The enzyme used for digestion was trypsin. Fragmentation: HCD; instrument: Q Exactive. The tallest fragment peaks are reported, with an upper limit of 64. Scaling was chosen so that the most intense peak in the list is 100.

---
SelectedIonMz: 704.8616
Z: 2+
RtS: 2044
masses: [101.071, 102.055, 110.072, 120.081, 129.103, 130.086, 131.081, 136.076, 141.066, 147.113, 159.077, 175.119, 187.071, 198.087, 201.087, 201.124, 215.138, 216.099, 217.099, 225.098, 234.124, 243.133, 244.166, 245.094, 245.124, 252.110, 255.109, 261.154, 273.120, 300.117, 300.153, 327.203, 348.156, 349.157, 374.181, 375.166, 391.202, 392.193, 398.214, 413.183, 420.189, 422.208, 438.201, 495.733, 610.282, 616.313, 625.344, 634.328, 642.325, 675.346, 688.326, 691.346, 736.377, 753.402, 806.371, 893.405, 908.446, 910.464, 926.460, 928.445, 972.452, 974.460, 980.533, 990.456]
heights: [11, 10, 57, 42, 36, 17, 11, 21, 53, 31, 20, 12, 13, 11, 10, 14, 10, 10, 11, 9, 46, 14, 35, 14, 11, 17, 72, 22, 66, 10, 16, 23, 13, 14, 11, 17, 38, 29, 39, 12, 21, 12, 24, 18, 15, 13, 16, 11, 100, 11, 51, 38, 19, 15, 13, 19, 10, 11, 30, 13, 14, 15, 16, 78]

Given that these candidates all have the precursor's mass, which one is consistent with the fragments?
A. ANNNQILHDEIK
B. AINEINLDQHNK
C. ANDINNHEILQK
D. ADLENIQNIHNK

D - ADLENIQNIHNK. Count the b and y ions that match: 1 for A, 3 for B, 1 for C and 8 for D.

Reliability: very strong
Fragment annotation: imm Q (101.071), imm E (102.055), imm H (110.072), y1-H2O (129.103), y1-NH3 (130.086), y1 (147.113), a2 (159.077), b2 (187.071), y2 (261.154), b3 (300.153), y3 (398.214), y5 (625.344), y6-NH3 (736.377), y6 (753.402), y8 (980.533)